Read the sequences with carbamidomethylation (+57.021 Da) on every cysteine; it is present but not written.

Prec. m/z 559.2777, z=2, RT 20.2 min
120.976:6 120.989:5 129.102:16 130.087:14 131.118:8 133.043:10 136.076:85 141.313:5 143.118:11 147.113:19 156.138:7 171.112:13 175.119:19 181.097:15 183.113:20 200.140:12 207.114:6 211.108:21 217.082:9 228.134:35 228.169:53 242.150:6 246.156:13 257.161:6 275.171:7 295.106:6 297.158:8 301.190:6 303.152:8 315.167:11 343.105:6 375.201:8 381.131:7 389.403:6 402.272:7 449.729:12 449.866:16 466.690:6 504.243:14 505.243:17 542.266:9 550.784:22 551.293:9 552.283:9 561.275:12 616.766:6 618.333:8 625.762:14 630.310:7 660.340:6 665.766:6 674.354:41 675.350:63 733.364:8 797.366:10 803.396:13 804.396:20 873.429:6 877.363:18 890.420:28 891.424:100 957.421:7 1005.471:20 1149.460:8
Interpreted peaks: y1 175.119, a2 200.140, b2-NH3 211.108, b2 228.134, y2 246.156, b3-H2O 297.158, b3 315.167, y3 375.201, y4 504.243, y6 674.354, y7 803.396, y8 890.420
Matches:
  LNSEGLEEAR | very strong
Elemental formula: C45H76N14O19
Error: -0.2 ppm
Matched intensity: 22%
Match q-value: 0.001
Protein match: Phosphoglycerate mutase (BPGM, A0A3Q2H955)
Organism: Equus caballus
Residues whose order the peaks leave open: L1-N2, G5-L6

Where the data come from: Organism of origin: Equus caballus. Protein digestion was performed with trypsin. Precursors were fragmented using HCD; instrument: Q Exactive HF.